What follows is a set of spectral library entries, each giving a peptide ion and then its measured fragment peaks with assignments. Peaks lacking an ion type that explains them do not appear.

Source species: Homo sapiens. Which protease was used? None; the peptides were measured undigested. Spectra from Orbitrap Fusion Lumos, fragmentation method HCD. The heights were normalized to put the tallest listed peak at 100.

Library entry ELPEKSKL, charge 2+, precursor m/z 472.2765
-----
132.102	6.1 y1
199.108	3.1 int(PE-CO)
215.139	74.1 a2
216.134	1.7 int(KS)
225.123	7.4 b2-H2O
227.103	8.2 int(PE)
243.134	10.8 b2
260.196	2.8 y2
337.187	1.2 int(PEK-H2O)
342.207	3.8 y6-H2O 2+
342.699	5.3 y6-NH3 2+
344.229	3.9 int(KSK)
347.229	5.2 y3
351.213	100.0 y6 2+
355.197	10.5 int(PEK)
406.729	5.5 b7 2+
407.756	4.4 y7 2+
442.230	9.1 int(PEKS)
463.272	17.1 prec-H2O 2+
475.324	13.1 y4
570.325	15.0 int(PEKSK)
586.356	2.8 y5-H2O
604.366	10.1 y5
666.345	1.2 b6-H2O
683.411	4.8 y6-H2O
701.419	86.9 y6
794.441	1.5 b7-H2O
812.454	4.3 b7
-----
Confidence in the match: confident

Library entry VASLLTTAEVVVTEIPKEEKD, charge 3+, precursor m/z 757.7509
-----
143.118	47.0 a2
171.113	39.7 b2
240.135	25.7 b3-H2O
258.145	35.6 b3
353.219	16.4 b4-H2O
371.228	16.4 b4
484.240	21.3 int(PKEE)
745.372	100.0 y6
793.416	21.5 y14 2+
858.456	21.4 y7
894.467	16.8 y16 2+
894.974	21.0 y16 2+ 13C
987.499	24.6 y8
1088.549	80.7 y9
1187.613	49.3 y10
1286.681	46.2 y11
1287.686	48.7 y11 13C
-----
Confidence in the match: confident

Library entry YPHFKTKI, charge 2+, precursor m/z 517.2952
-----
110.071	15.6 H immonium
120.081	4.0 F immonium
132.102	6.9 y1
136.076	34.6 Y immonium
233.129	10.8 a2
235.119	7.1 int(PH)
260.197	5.9 y2
261.123	9.4 b2
285.135	9.2 int(HF)
361.245	4.3 y3
378.233	9.1 y6-H2O 2+
378.725	6.7 y6-NH3 2+
387.237	100.0 y6 2+
398.183	5.6 b3
413.229	4.1 int(HFK)
426.758	6.0 y7-H2O 2+
435.764	39.8 y7 2+
442.742	5.3 b7-H2O 2+
451.746	6.8 b7 2+
489.340	5.1 y4
505.316	4.5 int(FKTK)
508.288	9.3 prec-H2O 2+
636.409	17.5 y5
756.442	4.0 y6-NH3
773.467	23.2 y6
870.518	6.6 y7
-----
Confidence in the match: confident

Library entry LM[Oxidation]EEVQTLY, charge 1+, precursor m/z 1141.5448
-----
136.076	13.7 Y immonium
261.127	64.4 b2
295.165	15.3 y2
311.172	18.9 int(VQT-H2O)
325.187	13.0 int(QTL-H2O)
326.171	32.4 b3-CH4SO
329.182	18.3 int(VQT)
340.151	15.3 int(EEV-H2O)
343.199	13.6 int(QTL)
357.176	15.5 int(EVQ)
358.161	34.2 int(EEV)
388.118	14.5 int(M[Oxidation]EE-H2O)
390.170	60.4 b3
406.127	78.7 int(M[Oxidation]EE)
455.215	48.5 b4-CH4SO
491.218	26.9 a4
501.202	16.7 b4-H2O
505.198	36.3 int(M[Oxidation]EEV)
519.212	100.0 b4
524.274	16.4 y4
554.285	27.5 b5-CH4SO
590.285	29.4 a5
618.280	38.7 b5
746.343	13.4 b6
829.374	18.2 b7-H2O
-----
Confidence in the match: confident

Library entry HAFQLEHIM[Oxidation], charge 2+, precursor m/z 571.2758
-----
110.071	93.2 H immonium
120.081	14.2 F immonium
166.053	17.8 y1
181.108	31.4 a2
209.103	100.0 b2
279.137	29.1 y2
338.161	14.9 b3-H2O
356.172	9.8 b3
416.196	30.1 y3
432.212	81.6 b7 2+
484.229	8.5 b4
488.753	17.5 b8 2+
539.279	20.1 prec-CH4SO 2+
545.237	8.7 y4
562.273	16.9 prec-H2O 2+
597.314	11.5 b5
658.324	10.9 y5
698.363	6.8 a6
726.358	65.2 b6
786.377	8.8 y6
835.420	11.5 a7
863.416	27.4 b7
869.453	14.9 y7-CH4SO
933.450	50.6 y7
940.491	12.6 y8-CH4SO
1004.486	36.1 y8
-----
Confidence in the match: confident

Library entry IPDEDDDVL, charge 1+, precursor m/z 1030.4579
-----
183.149	13.2 a2
211.144	10.1 b2
326.171	12.0 b3
330.129	10.1 int(DDV)
342.129	33.9 int(PDE)
346.088	8.5 int(DDD)
360.104	4.2 int(DED)
427.219	6.1 a4
445.157	4.9 int(DDDV)
455.214	8.8 b4
457.157	45.1 int(PDED)
475.131	9.7 int(DEDD)
542.250	4.0 a5
570.241	11.8 b5
572.182	46.3 int(PDEDD)
685.268	13.7 b6
687.211	100.0 int(PDEDDD)
782.286	6.3 b7-H2O
800.293	62.6 b7
871.369	24.3 a8
899.360	18.6 b8
917.371	21.0 y8
-----
Confidence in the match: confident